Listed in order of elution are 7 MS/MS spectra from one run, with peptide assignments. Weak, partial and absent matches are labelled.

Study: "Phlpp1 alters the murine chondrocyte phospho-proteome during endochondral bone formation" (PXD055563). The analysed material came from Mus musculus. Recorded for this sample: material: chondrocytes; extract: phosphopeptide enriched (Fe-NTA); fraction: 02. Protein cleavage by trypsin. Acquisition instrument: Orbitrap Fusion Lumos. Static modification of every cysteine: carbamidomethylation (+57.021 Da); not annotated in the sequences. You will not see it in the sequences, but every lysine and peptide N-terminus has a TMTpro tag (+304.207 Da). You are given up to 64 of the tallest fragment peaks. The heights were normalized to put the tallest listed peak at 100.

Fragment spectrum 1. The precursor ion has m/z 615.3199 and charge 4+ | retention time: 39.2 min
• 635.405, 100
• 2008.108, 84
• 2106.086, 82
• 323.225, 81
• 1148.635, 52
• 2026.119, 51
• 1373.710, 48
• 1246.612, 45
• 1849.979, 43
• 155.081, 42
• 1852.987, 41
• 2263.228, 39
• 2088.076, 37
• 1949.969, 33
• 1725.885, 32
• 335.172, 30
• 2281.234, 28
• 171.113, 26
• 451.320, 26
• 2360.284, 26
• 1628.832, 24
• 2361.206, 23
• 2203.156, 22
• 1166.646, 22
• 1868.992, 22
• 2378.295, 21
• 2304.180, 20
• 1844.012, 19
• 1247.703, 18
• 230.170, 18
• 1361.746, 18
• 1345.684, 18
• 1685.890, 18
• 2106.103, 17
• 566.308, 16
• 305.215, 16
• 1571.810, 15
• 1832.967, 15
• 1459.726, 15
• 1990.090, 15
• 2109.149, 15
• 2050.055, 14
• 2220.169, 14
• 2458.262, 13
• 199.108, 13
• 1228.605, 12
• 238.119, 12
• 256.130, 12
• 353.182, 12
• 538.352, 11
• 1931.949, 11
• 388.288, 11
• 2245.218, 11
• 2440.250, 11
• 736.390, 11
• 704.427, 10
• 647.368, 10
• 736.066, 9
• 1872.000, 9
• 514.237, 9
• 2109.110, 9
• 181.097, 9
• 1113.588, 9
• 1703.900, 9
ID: PGPTPSGTNVGSSGRS(ph)PSK
Match confidence: leaning, 75%
Runners-up: PGPTPSGTNVGSS(ph)GRSPSK, doubtful, 10%; PGPTPSGTNVGS(ph)SGRSPSK, doubtful, 5%
Protein: Protein transport protein Sec61 subunit beta (Sec61b, Q9CQS8) | Residues: 2-20 | Organism: Mus musculus
What each peak is for the leading candidate: 451.320 -> y1, 538.352 -> y2, 635.405 -> y3, 1246.612 -> y9, 1345.684 -> y10, 1459.726 -> y11, 1113.588 -> b9, 704.427 -> y4-98, 1148.635 -> y9-98, 1228.605 -> y9-18, 1247.703 -> y10-98, 1361.746 -> y11-98, 1703.900 -> y15-98, 1725.885 -> b16-98, 2458.262 -> p, 238.119 -> internal-GPT-18, 256.130 -> internal-GPT, 353.182 -> internal-GPTP, 305.215 -> intact tag

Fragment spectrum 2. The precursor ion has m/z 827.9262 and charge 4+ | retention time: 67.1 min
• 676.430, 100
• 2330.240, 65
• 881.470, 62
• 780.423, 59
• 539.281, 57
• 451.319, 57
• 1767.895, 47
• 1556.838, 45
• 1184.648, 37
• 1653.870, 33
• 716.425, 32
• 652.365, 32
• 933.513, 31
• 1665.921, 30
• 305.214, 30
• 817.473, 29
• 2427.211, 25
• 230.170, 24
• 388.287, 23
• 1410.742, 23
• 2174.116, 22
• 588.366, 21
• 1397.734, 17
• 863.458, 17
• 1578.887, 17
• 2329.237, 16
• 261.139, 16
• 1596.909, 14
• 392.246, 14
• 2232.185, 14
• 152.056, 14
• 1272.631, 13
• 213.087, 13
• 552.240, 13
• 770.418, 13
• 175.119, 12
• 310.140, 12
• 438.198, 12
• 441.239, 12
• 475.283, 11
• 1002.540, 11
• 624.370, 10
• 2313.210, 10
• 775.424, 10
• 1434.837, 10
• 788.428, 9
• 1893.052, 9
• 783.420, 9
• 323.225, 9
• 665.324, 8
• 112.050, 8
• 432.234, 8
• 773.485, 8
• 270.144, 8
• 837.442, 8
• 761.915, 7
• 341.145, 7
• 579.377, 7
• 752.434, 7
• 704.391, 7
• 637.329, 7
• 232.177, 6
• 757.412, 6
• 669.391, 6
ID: SM(ox)LQTPPDQNLSGSKS(ph)PCPQK
Match confidence: fairly confident, 95%
Runners-up: none found
Modified residues: oxidation on M2 and phosphorylation on S16 | Elemental formula: C119[13C]21H234N31[15N]6O47PS2 | Protein: Serine/arginine repetitive matrix protein 2 (Srrm2, Q8BTI8) | Residues: 969-989 | Organism: Mus musculus | Order not shown by the fragments: P6-S16, P17-C18
What each peak is: 451.319 -> y1, 579.377 -> y2, 676.430 -> y3, 933.513 -> y5, 392.246 -> b1, 539.281 -> b2, 652.365 -> b3, 780.423 -> b4, 881.470 -> b5, 1002.540 -> y6-98, 1434.837 -> y7-98, 1578.887 -> y9-98, 1665.921 -> y10-98, 1893.052 -> y12-98, 2330.240 -> y16-98, 475.283 -> b2-64, 588.366 -> b3-64, 716.425 -> b4-64, 817.473 -> b5-64, 863.458 -> b5-18, 624.370 -> a3, 213.087 -> internal-PD, 310.140 -> internal-PPD, 341.145 -> internal-PDQ, 438.198 -> internal-PPDQ, 552.240 -> internal-PPDQN, 665.324 -> internal-PPDQNL, 305.214 -> intact tag

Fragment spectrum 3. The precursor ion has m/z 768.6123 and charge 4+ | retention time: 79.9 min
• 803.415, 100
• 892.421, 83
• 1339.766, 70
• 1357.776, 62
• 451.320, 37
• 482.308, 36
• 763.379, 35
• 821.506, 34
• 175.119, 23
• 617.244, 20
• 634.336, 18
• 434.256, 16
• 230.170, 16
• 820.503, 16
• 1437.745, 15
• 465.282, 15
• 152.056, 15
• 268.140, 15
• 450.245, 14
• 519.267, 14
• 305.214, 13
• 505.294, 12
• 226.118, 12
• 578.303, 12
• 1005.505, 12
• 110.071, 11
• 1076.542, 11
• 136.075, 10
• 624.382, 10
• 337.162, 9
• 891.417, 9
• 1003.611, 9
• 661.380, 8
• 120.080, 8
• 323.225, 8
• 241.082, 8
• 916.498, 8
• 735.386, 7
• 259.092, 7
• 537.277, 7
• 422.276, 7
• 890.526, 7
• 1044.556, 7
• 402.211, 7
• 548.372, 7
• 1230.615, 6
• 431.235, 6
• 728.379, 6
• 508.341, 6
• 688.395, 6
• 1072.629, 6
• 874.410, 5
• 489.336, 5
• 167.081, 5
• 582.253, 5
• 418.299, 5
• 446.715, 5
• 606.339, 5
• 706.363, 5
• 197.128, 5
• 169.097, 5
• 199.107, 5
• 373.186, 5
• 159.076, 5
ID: EAEEELAASGGQS(ph)PTGEQIPQFQQR
Match confidence: leaning, 65%
Runners-up: EAEEELAAS(ph)GGQSPTGEQIPQFQQR, doubtful, 25%; EAEEELAASGGQSPT(ph)GEQIPQFQQR, doubtful, 5%
Protein: Microtubule-actin cross-linking factor 1, isoforms 6/7 (Macf1, Q69ZZ9) | Residues: 1502-1526 | Organism: Mus musculus
What each peak is for the leading candidate: 175.119 -> y1, 431.235 -> y3, 578.303 -> y4, 706.363 -> y5, 803.415 -> y6, 402.211 -> y6^2, 916.498 -> y7, 1044.556 -> y8, 1230.615 -> y10, 434.256 -> b1, 505.294 -> b2, 634.336 -> b3, 763.379 -> b4, 892.421 -> b5, 1005.505 -> b6, 1076.542 -> b7, 874.410 -> b5-18, 606.339 -> a3, 735.386 -> a4, 159.076 -> internal-AS, 199.107 -> internal-PT, 226.118 -> internal-PQ, 241.082 -> internal-EE-18, 259.092 -> internal-EE, 373.186 -> internal-PQF, 120.080 -> imm. F, 305.214 -> intact tag

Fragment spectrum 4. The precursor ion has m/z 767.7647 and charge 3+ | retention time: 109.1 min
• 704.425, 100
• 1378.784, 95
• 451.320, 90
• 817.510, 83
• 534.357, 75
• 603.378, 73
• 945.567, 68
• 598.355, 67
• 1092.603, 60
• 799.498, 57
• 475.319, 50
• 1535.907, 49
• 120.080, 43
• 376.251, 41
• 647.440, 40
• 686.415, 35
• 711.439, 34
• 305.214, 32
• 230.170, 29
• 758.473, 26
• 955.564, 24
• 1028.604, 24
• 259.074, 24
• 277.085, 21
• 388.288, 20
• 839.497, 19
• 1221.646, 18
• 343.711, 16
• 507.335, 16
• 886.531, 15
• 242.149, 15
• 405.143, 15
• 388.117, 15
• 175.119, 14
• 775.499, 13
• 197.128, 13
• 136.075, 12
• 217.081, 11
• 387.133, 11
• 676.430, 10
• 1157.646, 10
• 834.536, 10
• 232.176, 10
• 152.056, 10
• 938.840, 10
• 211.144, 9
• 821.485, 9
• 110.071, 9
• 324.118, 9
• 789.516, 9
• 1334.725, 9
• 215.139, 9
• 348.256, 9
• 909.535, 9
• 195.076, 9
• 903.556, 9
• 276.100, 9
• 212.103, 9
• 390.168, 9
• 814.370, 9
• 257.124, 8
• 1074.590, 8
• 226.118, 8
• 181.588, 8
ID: AVQTLQM(ox)ELQQIM(ox)K
Match confidence: confident, 99%
Runners-up: none found
Modified residues: oxidation on M7 and oxidation on M13 | Elemental formula: C87[13C]14H175N21[15N]4O30S2 | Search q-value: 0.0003 | Protein: Glutamine--fructose-6-phosphate aminotransferase [isomerizing] 1 (Gfpt1, P47856) | Residues: 321-334 | Organism: Mus musculus | Order not shown by the fragments: none
What each peak is: 451.320 -> y1, 598.355 -> y2, 711.439 -> y3, 839.497 -> y4, 376.251 -> b1, 475.319 -> b2, 603.378 -> b3, 704.425 -> b4, 817.510 -> b5, 945.567 -> b6, 1092.603 -> b7, 1221.646 -> b8, 1334.725 -> b9, 534.357 -> y2-64, 647.440 -> y3-64, 775.499 -> y4-64, 821.485 -> y4-18, 903.556 -> y5-64, 686.415 -> b4-18, 799.498 -> b5-18, 1028.604 -> b7-64, 1074.590 -> b7-18, 1157.646 -> b8-64, 348.256 -> a1, 676.430 -> a4, 789.516 -> a5, 197.128 -> internal-TL-18, 215.139 -> internal-TL, 242.149 -> internal-LQ, 257.124 -> internal-QQ, 259.074 -> internal-M(ox)E-18, 276.100 -> internal-QM(ox), 277.085 -> internal-M(ox)E, 387.133 -> internal-QM(ox)E-18, 390.168 -> internal-M(ox)EL, 405.143 -> internal-QM(ox)E, 305.214 -> intact tag

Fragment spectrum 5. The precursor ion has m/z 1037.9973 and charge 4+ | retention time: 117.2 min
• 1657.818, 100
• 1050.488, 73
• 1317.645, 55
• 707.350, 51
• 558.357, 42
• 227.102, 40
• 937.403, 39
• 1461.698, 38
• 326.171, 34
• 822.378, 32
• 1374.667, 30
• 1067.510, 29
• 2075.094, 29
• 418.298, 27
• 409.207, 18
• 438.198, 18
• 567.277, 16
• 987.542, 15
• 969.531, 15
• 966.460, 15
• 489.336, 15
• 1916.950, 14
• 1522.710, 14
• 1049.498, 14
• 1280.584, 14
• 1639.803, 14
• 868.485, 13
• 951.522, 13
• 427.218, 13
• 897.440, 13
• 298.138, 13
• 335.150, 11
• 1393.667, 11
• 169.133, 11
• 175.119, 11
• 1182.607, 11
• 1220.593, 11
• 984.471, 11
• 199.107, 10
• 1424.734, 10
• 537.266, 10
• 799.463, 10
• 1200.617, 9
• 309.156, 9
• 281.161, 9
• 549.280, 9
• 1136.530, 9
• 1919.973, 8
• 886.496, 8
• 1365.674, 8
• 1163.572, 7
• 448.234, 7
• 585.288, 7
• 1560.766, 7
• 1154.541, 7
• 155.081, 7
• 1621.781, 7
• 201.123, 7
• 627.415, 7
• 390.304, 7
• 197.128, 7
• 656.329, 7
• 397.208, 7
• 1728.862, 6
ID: LAS(ph)PSGSTS(ph)SGLEVVAPEVTSAPVSGPGILDDSATICR
Match confidence: tentative, 50%
Runners-up: LAS(ph)PSGSTSS(ph)GLEVVAPEVTSAPVSGPGILDDSATICR, doubtful, 35%; LAS(ph)PSGST(ph)SSGLEVVAPEVTSAPVSGPGILDDSATICR, doubtful, 5%
Protein: Transcription intermediary factor 1-beta (Trim28, Q62318) | Residues: 592-629 | Organism: Mus musculus
What each peak is for the leading candidate: 175.119 -> y1, 335.150 -> y2, 448.234 -> y3, 549.280 -> y4, 707.350 -> y6, 822.378 -> y7, 937.403 -> y8, 1050.488 -> y9, 1163.572 -> y10, 1220.593 -> y11, 1317.645 -> y12, 1374.667 -> y13, 1461.698 -> y14, 1560.766 -> y15, 1657.818 -> y16, 1728.862 -> y17, 1916.950 -> y19, 418.298 -> b1, 489.336 -> b2, 656.329 -> b3, 897.440 -> b6, 984.471 -> b7, 558.357 -> b3-98, 799.463 -> b6-98, 886.496 -> b7-98, 966.460 -> b7-18, 987.542 -> b8-98, 1067.510 -> b8-18, 1154.541 -> b9-98, 390.304 -> a1, 155.081 -> internal-GP, 169.133 -> internal-PV-28, 197.128 -> internal-PV, 199.107 -> internal-PE-28, 201.123 -> internal-VT, 227.102 -> internal-PE, 298.138 -> internal-APE, 326.171 -> internal-PEV, 397.208 -> internal-VAPE, 427.218 -> internal-PEVT, 585.288 -> internal-PEVTSA

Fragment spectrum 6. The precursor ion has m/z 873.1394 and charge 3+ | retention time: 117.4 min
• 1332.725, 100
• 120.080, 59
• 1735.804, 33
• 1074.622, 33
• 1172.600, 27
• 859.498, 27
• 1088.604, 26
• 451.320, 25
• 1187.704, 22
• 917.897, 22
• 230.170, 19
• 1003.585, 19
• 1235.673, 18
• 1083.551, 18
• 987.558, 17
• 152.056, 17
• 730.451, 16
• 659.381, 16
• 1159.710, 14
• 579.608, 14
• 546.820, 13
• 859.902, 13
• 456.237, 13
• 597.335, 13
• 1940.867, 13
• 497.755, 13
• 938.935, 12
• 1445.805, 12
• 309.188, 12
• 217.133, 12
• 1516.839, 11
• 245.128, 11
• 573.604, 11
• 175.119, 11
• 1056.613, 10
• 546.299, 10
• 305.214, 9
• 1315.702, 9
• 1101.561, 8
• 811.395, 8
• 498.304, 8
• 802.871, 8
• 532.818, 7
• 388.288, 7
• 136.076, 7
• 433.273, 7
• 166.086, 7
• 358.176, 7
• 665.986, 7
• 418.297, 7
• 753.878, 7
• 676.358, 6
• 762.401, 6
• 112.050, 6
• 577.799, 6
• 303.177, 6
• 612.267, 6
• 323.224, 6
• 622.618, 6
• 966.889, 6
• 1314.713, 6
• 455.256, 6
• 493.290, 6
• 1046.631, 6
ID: RSS(ph)LTTAALPFTQSILSQVGR
Match confidence: tentative, 55%
Runners-up: RS(ph)SLTTAALPFTQSILSQVGR, tentative, 45%
Protein: TBC1 domain family member 25 (Tbc1d25, A1A5B6) | Residues: 209-229 | Organism: Mus musculus
What each peak is for the leading candidate: 175.119 -> y1, 546.299 -> y5, 659.381 -> y6, 859.498 -> y8, 987.558 -> y9, 1088.604 -> y10, 1235.673 -> y11, 1332.725 -> y12, 1445.805 -> y13, 1516.839 -> y14, 358.176 -> b3^2, 1101.561 -> b7, 1172.600 -> b8, 1314.713 -> y12-18, 1315.702 -> y12-17, 309.188 -> b3-98^2, 730.451 -> b4-98, 811.395 -> b4-17, 456.237 -> b5-18^2, 1003.585 -> b7-98, 1083.551 -> b7-18, 1074.622 -> b8-98, 577.799 -> b8-18^2, 1187.704 -> b9-98, 217.133 -> internal-PF-28, 245.128 -> internal-PF, 120.080 -> imm. F, 305.214 -> intact tag

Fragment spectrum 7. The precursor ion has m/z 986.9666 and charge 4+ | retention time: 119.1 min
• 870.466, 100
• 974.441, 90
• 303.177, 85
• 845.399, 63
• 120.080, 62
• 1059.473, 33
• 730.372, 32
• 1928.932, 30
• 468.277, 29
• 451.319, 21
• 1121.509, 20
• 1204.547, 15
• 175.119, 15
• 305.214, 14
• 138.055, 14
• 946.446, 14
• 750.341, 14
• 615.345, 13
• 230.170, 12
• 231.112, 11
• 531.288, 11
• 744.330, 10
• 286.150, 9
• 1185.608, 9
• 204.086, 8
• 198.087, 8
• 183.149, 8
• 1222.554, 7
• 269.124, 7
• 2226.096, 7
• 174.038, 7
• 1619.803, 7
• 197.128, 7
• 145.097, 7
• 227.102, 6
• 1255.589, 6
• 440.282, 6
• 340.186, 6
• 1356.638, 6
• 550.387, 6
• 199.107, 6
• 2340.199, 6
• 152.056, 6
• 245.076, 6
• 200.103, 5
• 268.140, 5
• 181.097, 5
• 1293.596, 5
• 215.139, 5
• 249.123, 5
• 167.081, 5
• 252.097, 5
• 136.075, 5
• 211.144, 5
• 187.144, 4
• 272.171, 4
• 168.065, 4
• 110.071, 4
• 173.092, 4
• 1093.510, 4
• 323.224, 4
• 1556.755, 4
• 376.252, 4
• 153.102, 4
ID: YFDDEFTAQSITIT(ph)PPDRYDSLDPLELDQR
Match confidence: leaning, 65%
Runners-up: YFDDEFTAQS(ph)ITITPPDRYDSLDPLELDQR, doubtful, 20%; YFDDEFTAQSIT(ph)ITPPDRYDSLDPLELDQR, doubtful, 15%
Protein: RAC-beta serine/threonine-protein kinase (Akt2, Q60823) | Residues: 438-467 | Organism: Mus musculus
What each peak is for the leading candidate: 175.119 -> y1, 303.177 -> y2, 531.288 -> y4, 870.466 -> y7, 1185.608 -> y10, 1619.803 -> y13, 1928.932 -> y16, 468.277 -> b1, 615.345 -> b2, 730.372 -> b3, 845.399 -> b4, 974.441 -> b5, 1121.509 -> b6, 1222.554 -> b7, 1293.596 -> b8, 286.150 -> y2-17, 2226.096 -> y19-98, 1204.547 -> b7-18, 440.282 -> a1, 946.446 -> a5, 1093.510 -> a6, 145.097 -> internal-TA-28, 173.092 -> internal-TA, 183.149 -> internal-PL-28, 187.144 -> internal-IT-28, 197.128 -> internal-IT-18, 200.103 -> internal-AQ, 211.144 -> internal-PL, 215.139 -> internal-IT, 231.112 -> internal-FT-18, 245.076 -> internal-DE, 249.123 -> internal-FT, 340.186 -> internal-PLE, 744.330 -> internal-PPDRYD, 120.080 -> imm. F, 136.075 -> imm. Y, 305.214 -> intact tag